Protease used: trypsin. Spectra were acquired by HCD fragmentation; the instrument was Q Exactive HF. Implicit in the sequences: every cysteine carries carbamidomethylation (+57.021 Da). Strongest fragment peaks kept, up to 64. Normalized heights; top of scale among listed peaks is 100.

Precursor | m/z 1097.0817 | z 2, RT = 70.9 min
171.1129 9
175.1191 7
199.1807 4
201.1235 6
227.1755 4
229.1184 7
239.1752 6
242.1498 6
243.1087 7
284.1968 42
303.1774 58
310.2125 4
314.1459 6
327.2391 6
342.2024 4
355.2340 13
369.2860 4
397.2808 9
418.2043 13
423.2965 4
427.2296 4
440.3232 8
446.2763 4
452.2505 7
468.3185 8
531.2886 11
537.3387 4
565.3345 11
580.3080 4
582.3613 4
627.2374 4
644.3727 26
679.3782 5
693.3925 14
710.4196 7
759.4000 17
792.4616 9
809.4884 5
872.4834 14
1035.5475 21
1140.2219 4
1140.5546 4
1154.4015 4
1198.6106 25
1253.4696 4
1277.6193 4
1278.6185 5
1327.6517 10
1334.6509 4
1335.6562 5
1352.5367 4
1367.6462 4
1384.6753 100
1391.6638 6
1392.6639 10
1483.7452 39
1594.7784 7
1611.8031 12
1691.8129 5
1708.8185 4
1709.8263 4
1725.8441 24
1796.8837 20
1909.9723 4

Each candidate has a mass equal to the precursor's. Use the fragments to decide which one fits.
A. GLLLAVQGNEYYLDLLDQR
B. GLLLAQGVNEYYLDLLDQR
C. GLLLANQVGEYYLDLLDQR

Answer: C
b and y ions matched: 17 for A, 17 for B and 23 for C.

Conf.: secure, 99%
What each peak is: 171.1129 [b2] | 175.1191 [y1] | 199.1807 [LL-CO internal] | 201.1235 [LD-CO internal] | 227.1755 [LL internal] | 229.1184 [LD internal] | 243.1087 [NQ internal] | 284.1968 [b3] | 303.1774 [y2] | 314.1459 [ANQ internal] | 342.2024 [LDL internal] | 369.2860 [a4] | 397.2808 [b4] | 418.2043 [y3] | 427.2296 [LANQ internal] | 440.3232 [a5] | 468.3185 [b5] | 531.2886 [y4] | 565.3345 [b6-NH3] | 582.3613 [b6] | 644.3727 [y5] | 693.3925 [b7-NH3] | 710.4196 [b7] | 759.4000 [y6] | 792.4616 [b8-NH3] | 809.4884 [b8] | 872.4834 [y7] | 1035.5475 [y8] | 1198.6106 [y9] | 1327.6517 [y10] | 1367.6462 [y11-NH3] | 1384.6753 [y11] | 1483.7452 [y12] | 1594.7784 [y13-NH3] | 1611.8031 [y13] | 1708.8185 [y14-NH3] | 1709.8263 [y14-NH3 iso1] | 1725.8441 [y14] | 1796.8837 [y15] | 1909.9723 [y16]